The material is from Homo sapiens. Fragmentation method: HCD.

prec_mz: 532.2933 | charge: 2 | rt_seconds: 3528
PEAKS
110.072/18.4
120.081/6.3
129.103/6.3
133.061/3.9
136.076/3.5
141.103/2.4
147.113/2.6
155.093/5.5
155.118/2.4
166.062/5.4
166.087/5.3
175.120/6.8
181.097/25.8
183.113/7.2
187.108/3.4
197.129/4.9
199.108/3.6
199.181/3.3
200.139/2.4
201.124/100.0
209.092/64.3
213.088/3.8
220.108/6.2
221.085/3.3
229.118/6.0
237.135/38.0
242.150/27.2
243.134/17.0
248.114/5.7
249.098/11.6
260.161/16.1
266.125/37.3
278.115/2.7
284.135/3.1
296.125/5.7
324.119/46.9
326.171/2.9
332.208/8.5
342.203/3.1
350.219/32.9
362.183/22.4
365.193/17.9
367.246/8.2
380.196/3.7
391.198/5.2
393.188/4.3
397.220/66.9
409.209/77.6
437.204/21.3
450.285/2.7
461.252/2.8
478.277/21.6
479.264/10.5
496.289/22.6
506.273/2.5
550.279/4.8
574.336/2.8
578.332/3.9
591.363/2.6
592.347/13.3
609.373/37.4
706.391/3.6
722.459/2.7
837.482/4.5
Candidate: EPDILVHQL (very high, 99%)
PTMs: none
Chemical formula: C48H78N12O15
Monoisotopic mass: 1062.5710 Da
Protein match: Transketolase-like protein 2 (TKTL2, Q9H0I9)
Organism: Homo sapiens
Neutral mass: 1062.572 Da
Residues the ladder does not order: E1-P2, Q8-L9
Fragment assignments: [(110.072, "imm H"), (199.108, "a2+"), (209.092, "b2-H2O+"), (242.150, "y2-H2O+"), (243.134, "y2-NH3+"), (260.161, "y2+"), (324.119, "b3-H2O+"), (326.171, "int. PDI"), (342.203, "int. DIL"), (350.219, "int. LVH"), (365.193, "int. VHQ"), (380.196, "y3-NH3+"), (397.220, "y3+"), (437.204, "b4-H2O+"), (478.277, "y4-H2O+"), (479.264, "y4-NH3+"), (496.289, "y4+"), (592.347, "y5-NH3+"), (609.373, "y5+"), (722.459, "y6+"), (837.482, "y7+")]